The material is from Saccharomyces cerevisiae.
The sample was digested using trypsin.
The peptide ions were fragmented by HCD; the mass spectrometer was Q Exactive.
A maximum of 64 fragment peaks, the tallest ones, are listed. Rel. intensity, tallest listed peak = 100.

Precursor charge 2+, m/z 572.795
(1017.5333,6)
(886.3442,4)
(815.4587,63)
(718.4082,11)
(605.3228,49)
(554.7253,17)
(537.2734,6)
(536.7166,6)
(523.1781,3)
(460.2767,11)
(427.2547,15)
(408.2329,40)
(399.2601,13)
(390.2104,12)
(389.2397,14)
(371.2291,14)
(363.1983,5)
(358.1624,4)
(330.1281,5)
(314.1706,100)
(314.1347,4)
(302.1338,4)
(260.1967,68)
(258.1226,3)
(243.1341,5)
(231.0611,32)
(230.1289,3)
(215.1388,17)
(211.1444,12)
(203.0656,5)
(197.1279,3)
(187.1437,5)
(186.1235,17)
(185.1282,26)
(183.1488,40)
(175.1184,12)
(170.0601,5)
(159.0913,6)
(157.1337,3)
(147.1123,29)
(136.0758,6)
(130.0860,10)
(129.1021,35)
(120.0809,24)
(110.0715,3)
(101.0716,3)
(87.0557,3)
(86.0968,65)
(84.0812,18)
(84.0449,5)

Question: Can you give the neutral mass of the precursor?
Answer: 1143.575 Da, obtained as 2 × (m/z − 1.00728).

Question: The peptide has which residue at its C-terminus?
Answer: Lysine, symbol K.

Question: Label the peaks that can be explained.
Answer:
y1 +K 147.1123
y2 +L 260.1967
y6 605.3228
y7 +I 718.4082
y8 +P 815.4587
y8^2 408.2329
b2 +DD 231.0611
b3 +V 330.1281
y1-H2O 129.1021
y1-NH3 130.0860
a2 203.0656
a3 302.1338
PI-CO internal 183.1488
VP internal 197.1279
PI internal 211.1444
immonium K-NH3 84.0812
immonium L/I 86.0968
immonium N 87.0557

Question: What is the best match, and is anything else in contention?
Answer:
1) DDVPIGSSNLK | confident, 99%

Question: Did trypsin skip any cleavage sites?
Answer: None present.

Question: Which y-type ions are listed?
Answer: y1, y2, y6, y7 and y8.

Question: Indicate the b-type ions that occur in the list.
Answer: b2 and b3.

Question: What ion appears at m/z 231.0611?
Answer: That peak, m/z 231.0611, is b2: the first 2 residues (DD), charge 1+.